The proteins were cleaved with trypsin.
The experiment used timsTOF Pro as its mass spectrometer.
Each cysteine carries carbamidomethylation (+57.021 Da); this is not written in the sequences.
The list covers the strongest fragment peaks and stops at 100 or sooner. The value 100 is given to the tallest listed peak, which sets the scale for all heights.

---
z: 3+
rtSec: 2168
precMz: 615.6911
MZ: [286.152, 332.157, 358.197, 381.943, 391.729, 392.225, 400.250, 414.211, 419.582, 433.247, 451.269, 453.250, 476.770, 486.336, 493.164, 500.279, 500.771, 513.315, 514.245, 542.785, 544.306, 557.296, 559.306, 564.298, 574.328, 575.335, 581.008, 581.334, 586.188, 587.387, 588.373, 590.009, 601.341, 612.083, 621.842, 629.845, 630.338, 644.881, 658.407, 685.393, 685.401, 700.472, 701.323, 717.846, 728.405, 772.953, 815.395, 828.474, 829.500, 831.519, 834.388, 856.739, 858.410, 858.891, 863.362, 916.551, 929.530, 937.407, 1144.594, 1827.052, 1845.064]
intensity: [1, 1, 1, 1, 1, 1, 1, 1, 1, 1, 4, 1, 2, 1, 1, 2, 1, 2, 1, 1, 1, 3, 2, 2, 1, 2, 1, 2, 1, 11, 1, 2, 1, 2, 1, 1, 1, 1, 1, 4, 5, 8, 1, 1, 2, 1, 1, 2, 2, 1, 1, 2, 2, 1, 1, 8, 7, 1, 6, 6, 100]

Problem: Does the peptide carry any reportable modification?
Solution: None to report.

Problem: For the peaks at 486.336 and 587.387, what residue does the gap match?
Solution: Between the peaks lies a gap of 101.051, matching threonine (T), for which the residue mass is 101.048.

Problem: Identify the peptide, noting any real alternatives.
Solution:
- ATRVEKPFSEITIVVR 0.99

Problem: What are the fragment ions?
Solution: 486.336 (y4); 587.387 (y5); 700.472 (y6); 829.500 (y7); 916.551 (y8); 644.881 (y11++); 557.296 (b5); 685.401 (b6); 391.729 (b7++); 929.530 (b8); 629.845 (b11++); 828.474 (y14-NH3++); 564.298 (b10-H2O++); 728.405 (b13-NH3++); 1845.064 (parent); 513.315 (internal RVEK)

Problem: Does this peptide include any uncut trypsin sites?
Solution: Cleavage was missed after R3, for a total of 1.

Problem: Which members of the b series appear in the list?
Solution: b5, b6, b7, b8 and b11.

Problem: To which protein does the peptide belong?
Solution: Large ribosomal subunit protein uL22 (rplV, Q9A8U8), residues 105 to 120.